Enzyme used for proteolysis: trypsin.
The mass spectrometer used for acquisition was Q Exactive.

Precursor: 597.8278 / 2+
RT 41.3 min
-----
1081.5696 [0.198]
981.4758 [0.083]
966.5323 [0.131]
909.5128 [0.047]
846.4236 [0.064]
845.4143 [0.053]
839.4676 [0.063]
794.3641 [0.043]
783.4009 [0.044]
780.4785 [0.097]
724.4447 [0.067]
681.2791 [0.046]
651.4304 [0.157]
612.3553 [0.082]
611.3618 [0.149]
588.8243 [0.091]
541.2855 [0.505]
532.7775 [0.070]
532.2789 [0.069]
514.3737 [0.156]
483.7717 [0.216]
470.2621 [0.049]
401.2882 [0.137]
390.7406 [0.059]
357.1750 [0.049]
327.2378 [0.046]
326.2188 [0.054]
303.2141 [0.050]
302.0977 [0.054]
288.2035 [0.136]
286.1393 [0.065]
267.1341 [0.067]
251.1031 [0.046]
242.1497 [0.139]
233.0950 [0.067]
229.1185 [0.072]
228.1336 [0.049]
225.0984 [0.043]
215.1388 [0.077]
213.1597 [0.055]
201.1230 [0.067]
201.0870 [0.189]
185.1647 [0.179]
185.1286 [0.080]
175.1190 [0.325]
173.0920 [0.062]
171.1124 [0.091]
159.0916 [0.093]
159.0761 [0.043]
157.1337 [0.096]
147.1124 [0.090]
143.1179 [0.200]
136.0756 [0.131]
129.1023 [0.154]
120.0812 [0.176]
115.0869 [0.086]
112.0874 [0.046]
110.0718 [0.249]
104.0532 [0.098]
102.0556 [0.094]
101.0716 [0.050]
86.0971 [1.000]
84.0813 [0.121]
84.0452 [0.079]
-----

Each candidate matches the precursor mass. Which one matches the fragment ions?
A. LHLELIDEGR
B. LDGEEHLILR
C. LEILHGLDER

B.

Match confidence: very strong
Fragment annotation: 86.0971 (imm(L/I)), 541.2855 (y9++), 175.1190 (y1), 110.0718 (imm(H)), 483.7717 (y8++), 1081.5696 (y9), 651.4304 (y5), 514.3737 (y4), 401.2882 (y3), 288.2035 (y2), 966.5323 (y8), 780.4785 (y6), 102.0556 (imm(E)), 588.8243 (prec-H2O++), 84.0452 (imm(E-H2O)), 229.1185 (b2), 532.7775 (y9-NH3++), 532.2789 (y9-H2O++), 201.1230 (a2), 286.1393 (b3), 390.7406 (y6++), 326.2188 (y5++), 302.0977 (int(DGE)), 909.5128 (y7), 681.2791 (b6), 112.0874 (imm(R-NH3)), 794.3641 (b7)